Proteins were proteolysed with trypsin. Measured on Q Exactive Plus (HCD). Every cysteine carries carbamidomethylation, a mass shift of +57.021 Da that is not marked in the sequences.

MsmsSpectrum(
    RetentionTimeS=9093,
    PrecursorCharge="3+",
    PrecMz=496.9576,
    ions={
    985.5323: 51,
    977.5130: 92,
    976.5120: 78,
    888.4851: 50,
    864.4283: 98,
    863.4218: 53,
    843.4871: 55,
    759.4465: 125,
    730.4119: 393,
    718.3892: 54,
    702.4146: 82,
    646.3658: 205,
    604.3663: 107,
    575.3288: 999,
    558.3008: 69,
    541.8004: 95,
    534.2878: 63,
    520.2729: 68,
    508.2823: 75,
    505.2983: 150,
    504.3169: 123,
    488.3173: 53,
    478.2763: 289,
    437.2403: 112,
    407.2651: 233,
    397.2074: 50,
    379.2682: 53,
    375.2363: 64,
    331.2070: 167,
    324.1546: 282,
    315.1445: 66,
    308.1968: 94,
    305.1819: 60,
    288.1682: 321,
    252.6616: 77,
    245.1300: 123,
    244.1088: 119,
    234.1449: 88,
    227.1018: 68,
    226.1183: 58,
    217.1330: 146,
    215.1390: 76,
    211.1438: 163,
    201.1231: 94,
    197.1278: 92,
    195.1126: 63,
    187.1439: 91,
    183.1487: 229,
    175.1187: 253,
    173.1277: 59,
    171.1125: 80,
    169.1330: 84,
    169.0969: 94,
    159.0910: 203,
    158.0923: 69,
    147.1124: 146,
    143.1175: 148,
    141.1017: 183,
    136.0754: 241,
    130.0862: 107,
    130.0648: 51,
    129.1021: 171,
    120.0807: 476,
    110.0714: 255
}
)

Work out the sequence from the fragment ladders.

Given a precursor m/z of 496.9576 and a charge of 3+, the neutral mass equals 1487.851 Da.

Stepping through the y ions from the C-terminus, beginning from water plus a proton (19.018):
y1 175.1187: +156.1009 = R
y ion 331.2070: +156.0883 = perhaps R, or G + V (order unknown)
y ion 478.2763: +147.0693 = F
y ion 575.3288: +97.0525 = P
y ion 646.3658: +71.0370 = A
y ion 759.4465: +113.0807 = L/I
y ion 888.4851: +129.0386 = E
Last y ion to MH+: 600.37 = residues left unassigned

b series, reading in from the N-terminus, initial value a proton (1.007):
b2 211.1438: +210.1365 = perhaps L/I + P (order unknown)
b3 308.1968: +97.0530 = P
b4 407.2651: +99.0683 = V
b5 504.3169: +97.0518 = P
b7 730.4119: +226.0950 = perhaps E + P (order unknown)

b 504.3169 plus y 888.4851 differs from the neutral mass plus two protons by 97.06 = P

The steps fix (210.1365 Da)PVPPELAPF(156.0883 Da)R, where a mass stands for residues that they leave open. L is written for L/I.

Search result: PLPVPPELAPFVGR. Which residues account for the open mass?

- PL: calculated 210.137, observed 210.1365
- VG: calculated 156.090, observed 156.0883
Calculated mass 1487.850 Da; observed 1487.851 Da.

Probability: 99%
Peaks accounted for:
ion	m/z
immonium F	120.0807
internal-AP-CO	141.1017
y1-NH3	158.0923
internal-AP	169.0969
internal-PV-CO	169.1330
y1	175.1187
a2	183.1487
internal-PP	195.1126
internal-PV	197.1278
b2	211.1438
internal-PF-CO	217.1330
internal-PE	227.1018
internal-PF	245.1300
y5^2	288.1682
b3	308.1968
internal-PPE	324.1546
y3	331.2070
a4	379.2682
b4	407.2651
internal-PPEL	437.2403
y4	478.2763
b5	504.3169
internal-PVPPE	520.2729
y10^2	541.8004
y5-NH3	558.3008
y5	575.3288
y6	646.3658
a7	702.4146
b7	730.4119
y7	759.4465
y8	888.4851